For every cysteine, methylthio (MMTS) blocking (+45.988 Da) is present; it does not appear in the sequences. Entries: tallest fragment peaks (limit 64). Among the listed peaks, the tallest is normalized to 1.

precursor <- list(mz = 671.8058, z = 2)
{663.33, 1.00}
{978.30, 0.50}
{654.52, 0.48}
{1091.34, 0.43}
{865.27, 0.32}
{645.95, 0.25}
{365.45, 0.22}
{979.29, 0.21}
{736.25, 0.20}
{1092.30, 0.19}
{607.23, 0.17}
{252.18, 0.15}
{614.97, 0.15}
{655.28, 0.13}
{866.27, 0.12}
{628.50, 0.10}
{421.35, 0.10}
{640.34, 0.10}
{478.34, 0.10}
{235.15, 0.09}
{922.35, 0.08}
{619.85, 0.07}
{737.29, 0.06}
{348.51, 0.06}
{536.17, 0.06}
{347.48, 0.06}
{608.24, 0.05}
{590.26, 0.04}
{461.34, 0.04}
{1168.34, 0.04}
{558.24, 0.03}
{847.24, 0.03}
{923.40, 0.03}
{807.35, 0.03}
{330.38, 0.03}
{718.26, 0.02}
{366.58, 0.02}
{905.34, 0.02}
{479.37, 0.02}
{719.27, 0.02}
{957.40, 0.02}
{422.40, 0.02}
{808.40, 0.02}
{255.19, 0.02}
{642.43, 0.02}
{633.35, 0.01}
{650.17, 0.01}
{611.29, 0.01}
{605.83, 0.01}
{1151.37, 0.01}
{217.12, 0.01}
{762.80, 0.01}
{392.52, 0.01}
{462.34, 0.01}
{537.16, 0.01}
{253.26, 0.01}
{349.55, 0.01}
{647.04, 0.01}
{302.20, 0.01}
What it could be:
- NHLLEEADMDR [99%]
Chemical formula: C54H87N17O21S; Theoretical neutral mass: 1341.5983 Da; Precursor mass error: -0.9 ppm; Bond coverage: 7 of 10; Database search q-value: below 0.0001; Protein match: 2-oxoglutarate dehydrogenase complex component E1 (BEMITA_LOCUS5149, A0A9P0F2D5); Location: 186-196; Neutral mass: 1341.597 Da
Annotated peaks:
235.15  b2-NH3
252.18  b2
365.45  b3
366.58  b3 isotope
421.35  y3
422.40  y3 isotope
461.34  b4-NH3
462.34  b4-NH3 isotope
478.34  b4
479.37  b4 isotope
536.17  y4
537.16  y4 isotope
607.23  y5 or b5
614.97  y10^2+
736.25  y6 or b6
807.35  b7
808.40  b7 isotope
847.24  y7-H2O
865.27  y7
866.27  y7 isotope
905.34  b8-NH3
922.35  b8
923.40  b8 isotope
978.30  y8
979.29  y8 isotope
1091.34  y9
1092.30  y9 isotope
1168.34  b10

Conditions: The sample was taken from Bemisia tabaci. Experimental condition: material: whole adult insects; medium: cotton seedlings. Peptides were produced with trypsin as the protease. Acquisition was done on LTQ Orbitrap Velos. Fragment tolerance: 0.5 m/z.